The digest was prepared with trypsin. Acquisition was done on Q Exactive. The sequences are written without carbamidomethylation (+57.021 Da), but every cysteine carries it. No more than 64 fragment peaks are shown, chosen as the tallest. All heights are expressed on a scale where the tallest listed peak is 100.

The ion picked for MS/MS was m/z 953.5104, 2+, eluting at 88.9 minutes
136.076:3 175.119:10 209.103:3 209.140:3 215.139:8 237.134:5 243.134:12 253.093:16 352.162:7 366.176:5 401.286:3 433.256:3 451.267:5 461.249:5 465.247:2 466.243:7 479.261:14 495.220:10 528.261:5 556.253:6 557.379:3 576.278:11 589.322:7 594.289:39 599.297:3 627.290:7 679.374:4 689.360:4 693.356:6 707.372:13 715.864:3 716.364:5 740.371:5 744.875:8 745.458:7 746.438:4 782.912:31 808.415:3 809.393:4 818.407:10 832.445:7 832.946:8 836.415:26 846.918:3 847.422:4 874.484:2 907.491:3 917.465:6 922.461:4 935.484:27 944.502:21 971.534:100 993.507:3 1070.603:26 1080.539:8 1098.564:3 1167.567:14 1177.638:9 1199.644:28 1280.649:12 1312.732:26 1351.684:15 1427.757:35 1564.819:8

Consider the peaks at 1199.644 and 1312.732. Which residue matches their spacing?
Gap 113.088: leucine or isoleucine (L/I), residue mass 113.084.

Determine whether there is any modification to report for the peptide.
None to report.

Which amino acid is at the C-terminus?
That is arginine (R).

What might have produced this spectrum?
EIVHDLEVPEGMGVILR, confident, 99%

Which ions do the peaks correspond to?
y(1)	175.119
int VH-CO	209.140
a(2)	215.139
int VH	237.134
b(2)	243.134
int HD	253.093
int VHD	352.162
int HDL	366.176
y(3)	401.286
a(4)	451.267
b(4)-H2O	461.249
int IVHD	465.247
b(4)	479.261
int HDLE	495.220
y(5)	557.379
b(5)-H2O	576.278
b(5)	594.289
a(6)	679.374
b(6)-H2O	689.360
b(6)	707.372
y(14)^2	782.912
a(7)	808.415
b(7)-H2O	818.407
y(15)^2	832.445
y(15)^2 iso1	832.946
b(7)	836.415
y(8)	874.484
a(8)	907.491
b(8)-H2O	917.465
b(8)	935.484
precursor-H2O^2	944.502
y(9)	971.534
y(10)	1070.603
y(11)	1199.644
y(12)	1312.732
y(13)	1427.757
y(14)	1564.819

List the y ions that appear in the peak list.
y1, y3, y5, y8, y9, y10, y11, y12, y13, y14 and y15.